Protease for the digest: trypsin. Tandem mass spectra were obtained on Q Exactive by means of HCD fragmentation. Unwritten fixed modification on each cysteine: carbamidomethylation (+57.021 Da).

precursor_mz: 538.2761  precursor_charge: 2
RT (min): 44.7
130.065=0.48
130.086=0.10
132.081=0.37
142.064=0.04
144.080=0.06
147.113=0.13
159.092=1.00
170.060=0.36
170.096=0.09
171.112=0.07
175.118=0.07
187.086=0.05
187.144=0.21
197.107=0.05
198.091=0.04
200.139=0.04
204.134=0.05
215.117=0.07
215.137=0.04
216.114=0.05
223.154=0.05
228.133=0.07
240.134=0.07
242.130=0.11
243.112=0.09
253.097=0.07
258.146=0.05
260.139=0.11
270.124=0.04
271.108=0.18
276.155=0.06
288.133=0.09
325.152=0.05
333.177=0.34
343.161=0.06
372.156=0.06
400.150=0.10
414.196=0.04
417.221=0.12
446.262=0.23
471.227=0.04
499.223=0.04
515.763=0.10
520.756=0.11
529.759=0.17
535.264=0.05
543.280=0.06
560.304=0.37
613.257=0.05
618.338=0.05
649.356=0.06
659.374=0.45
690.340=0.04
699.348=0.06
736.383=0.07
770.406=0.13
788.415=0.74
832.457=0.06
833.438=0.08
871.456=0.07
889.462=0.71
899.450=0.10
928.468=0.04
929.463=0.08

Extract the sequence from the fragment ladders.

The precursor at m/z 538.2761 with charge 2+ has a neutral mass of 1074.538 Da.

Beginning at water plus a proton (19.018), read the y ions from the C-terminus:
y1 147.113: +128.095 = K
y2 276.155: +129.042 = E
y3 333.177: +57.022 = G
y4 446.262: +113.085 = L/I
y5 560.304: +114.042 = N
y6 659.374: +99.070 = V
y7 788.415: +129.041 = E
y8 889.462: +101.047 = T
Mass difference, last y ion to MH+: 186.08 = W

The spectrum is assigned to WTEVNLGEK, calculated mass 1074.535 Da. Telling L from I takes more than these masses.

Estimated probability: 99%
Ions assigned: y(1)+ = 147.11, y(2)+ = 276.16, y(3)+ = 333.18, y(4)+ = 446.26, y(5)+ = 560.30, y(6)+ = 659.37, y(7)+ = 788.42, y(8)+ = 889.46, b(2)+ = 288.13, y(1)-NH3+ = 130.09, y(2)-H2O+ = 258.15, y(5)-NH3+ = 543.28, y(7)-H2O+ = 770.41, y(8)-H2O+ = 871.46, b(2)-H2O+ = 270.12, b(5)-NH3+ = 613.26, a(2)+ = 260.14, prec-NH3++ = 529.76, int. LG = 171.11, int. NL-CO = 200.14, int. NL = 228.13, int. EVN-H2O = 325.15, int. EVN = 343.16, int. NLGE = 414.20, imm(W) = 159.09